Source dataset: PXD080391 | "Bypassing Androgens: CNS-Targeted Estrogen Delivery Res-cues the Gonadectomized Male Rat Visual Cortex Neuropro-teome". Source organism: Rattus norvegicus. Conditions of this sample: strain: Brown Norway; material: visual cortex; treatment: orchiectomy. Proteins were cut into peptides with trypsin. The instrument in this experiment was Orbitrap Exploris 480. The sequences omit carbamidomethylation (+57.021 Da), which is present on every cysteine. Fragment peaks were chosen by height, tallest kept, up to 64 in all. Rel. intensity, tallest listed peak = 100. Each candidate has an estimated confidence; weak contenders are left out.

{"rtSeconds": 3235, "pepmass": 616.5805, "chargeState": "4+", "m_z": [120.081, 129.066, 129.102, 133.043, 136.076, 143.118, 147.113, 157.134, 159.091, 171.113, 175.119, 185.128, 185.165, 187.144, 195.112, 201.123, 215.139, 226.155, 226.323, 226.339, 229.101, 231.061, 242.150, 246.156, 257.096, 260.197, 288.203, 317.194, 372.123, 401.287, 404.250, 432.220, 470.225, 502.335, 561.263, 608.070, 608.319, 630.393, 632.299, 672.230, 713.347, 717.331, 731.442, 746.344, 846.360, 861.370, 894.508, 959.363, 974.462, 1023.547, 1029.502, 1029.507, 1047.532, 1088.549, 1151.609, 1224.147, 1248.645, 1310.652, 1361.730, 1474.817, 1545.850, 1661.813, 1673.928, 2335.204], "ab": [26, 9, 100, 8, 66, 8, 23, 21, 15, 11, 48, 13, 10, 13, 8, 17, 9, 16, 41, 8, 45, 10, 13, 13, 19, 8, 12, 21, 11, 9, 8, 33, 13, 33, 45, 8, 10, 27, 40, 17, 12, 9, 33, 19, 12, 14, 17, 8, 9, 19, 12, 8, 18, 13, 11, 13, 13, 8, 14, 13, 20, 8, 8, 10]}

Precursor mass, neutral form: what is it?
2462.293 Da, the result of (m/z minus 1.00728) times 4.

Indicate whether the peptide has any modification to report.
No modification to report.

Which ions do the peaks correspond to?
immonium Y: 136.076
y1: 175.119
y2: 288.203
y3: 401.287
int DEPK: 470.225
y4: 502.335
y5: 630.393
y6: 731.442
y7: 894.508
b8: 974.462
y8: 1023.547
b18(2+): 1088.549
y9: 1151.609
y19: 2335.204

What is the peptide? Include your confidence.
KANRPYDEPKLQEYTQTILR
Confidence: very strong
Likely interfering peptide: SSQALLSQLYQSPNRR/3 at m/z 616.66, with y10 1248.645, y11 1361.730, y12 1474.817, y13 1545.850